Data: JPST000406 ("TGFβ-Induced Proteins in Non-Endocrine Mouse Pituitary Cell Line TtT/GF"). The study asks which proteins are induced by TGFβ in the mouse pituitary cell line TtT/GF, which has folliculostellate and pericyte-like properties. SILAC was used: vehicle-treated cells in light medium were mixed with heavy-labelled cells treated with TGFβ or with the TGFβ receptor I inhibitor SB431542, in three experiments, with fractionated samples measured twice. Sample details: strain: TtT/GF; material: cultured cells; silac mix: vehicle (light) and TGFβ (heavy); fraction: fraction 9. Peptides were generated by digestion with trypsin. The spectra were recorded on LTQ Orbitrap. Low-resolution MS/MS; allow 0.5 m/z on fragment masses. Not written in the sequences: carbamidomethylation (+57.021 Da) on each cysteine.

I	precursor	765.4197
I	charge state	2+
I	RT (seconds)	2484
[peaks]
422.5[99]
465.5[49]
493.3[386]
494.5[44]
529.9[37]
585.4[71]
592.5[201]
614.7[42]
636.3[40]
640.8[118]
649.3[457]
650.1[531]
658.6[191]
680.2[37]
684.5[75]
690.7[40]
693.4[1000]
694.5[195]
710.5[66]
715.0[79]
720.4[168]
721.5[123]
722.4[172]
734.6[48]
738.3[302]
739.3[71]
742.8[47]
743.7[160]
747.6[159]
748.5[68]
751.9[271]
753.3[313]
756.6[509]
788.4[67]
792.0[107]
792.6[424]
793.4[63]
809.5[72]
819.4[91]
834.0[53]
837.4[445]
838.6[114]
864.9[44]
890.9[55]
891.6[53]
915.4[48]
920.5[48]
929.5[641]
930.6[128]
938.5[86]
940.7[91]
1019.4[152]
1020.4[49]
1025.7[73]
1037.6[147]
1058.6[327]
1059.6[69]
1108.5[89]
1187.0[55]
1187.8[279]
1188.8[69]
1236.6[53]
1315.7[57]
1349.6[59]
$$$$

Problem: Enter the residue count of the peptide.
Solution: The peptide has 13 residues.

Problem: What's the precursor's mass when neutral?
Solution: The expression (m/z − 1.00728) × 2 evaluates to 1528.825 Da.

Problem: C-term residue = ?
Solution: R (arginine).

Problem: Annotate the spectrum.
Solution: y4+ at 493.3, y4+ iso1 at 494.5, y9++ at 529.9, y5+ at 592.5, y11++ at 658.6, y6+ at 693.4, y6+ iso1 at 694.5, y12++ at 715.0, b6-H2O+ at 720.4, b6+ at 738.3, b6+ iso1 at 739.3, prec-H2O++ at 756.6, y7+ at 792.6, y7+ iso1 at 793.4, a7+ at 809.5, b7-H2O+ at 819.4, b7+ at 837.4, b7+ iso1 at 838.6, b8-H2O+ at 920.5, y8+ at 929.5, y8+ iso1 at 930.6, b8+ at 938.5, b9+ at 1037.6, y9+ at 1058.6, y9+ iso1 at 1059.6, b10+ at 1108.5, y10+ at 1187.8, y10+ iso1 at 1188.8, b11+ at 1236.6, y11+ at 1315.7, b12+ at 1349.6

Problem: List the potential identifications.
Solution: TLQEEHVTVAQLR[+6.0201]
Estimated probability: 99%

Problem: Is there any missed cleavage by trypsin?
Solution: No, none.

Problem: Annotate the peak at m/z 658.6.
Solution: The annotation at m/z 658.6 is y11++, which stands for the last 11 residues (QEEHVTVAQLR), charge 2+.

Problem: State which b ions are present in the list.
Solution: b6, b7, b8, b9, b10, b11 and b12.

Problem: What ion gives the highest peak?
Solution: Identity of m/z 693.4: y6+ - the last 6 residues (TVAQLR), charge 1+.